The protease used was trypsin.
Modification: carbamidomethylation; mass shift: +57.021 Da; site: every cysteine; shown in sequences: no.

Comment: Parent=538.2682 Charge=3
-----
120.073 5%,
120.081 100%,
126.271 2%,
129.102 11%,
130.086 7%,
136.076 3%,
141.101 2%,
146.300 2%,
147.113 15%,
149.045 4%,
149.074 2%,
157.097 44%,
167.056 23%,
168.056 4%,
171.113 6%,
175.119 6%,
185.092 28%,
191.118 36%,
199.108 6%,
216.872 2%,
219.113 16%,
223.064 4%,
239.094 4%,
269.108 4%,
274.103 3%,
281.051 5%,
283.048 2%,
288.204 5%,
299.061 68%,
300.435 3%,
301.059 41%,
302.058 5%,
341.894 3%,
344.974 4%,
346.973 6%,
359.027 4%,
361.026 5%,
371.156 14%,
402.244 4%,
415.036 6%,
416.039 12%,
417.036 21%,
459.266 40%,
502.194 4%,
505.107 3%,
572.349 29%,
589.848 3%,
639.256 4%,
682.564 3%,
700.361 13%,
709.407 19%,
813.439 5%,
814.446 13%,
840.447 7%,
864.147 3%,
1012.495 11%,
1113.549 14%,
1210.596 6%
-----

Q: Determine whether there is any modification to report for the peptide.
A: No, there is none to report.

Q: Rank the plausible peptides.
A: FAPSPTGDMHIGNLR, probability 0.99

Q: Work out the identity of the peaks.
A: Imm-F 120.081, internal-PS-CO 157.097, y4 459.266, a2 191.118, y5 572.349, internal-PS 185.092, y6 709.407, b2 219.113, internal-PTGD 371.156, y10 1113.549, y9 1012.495, y7 840.447, internal-IG 171.113, y11 1210.596, y1 175.119, internal-PT 199.108, y2 288.204, internal-PTGDMH 639.256, y3 402.244, internal-PTGDM 502.194, internal-MH 269.108, internal-TGD 274.103

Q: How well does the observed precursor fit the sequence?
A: The calculated value is m/z 538.2682, and the resulting error is 0.0 ppm.

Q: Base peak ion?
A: That peak, m/z 120.081, is Imm-F: the immonium ion of phenylalanine.

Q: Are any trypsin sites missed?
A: No, none.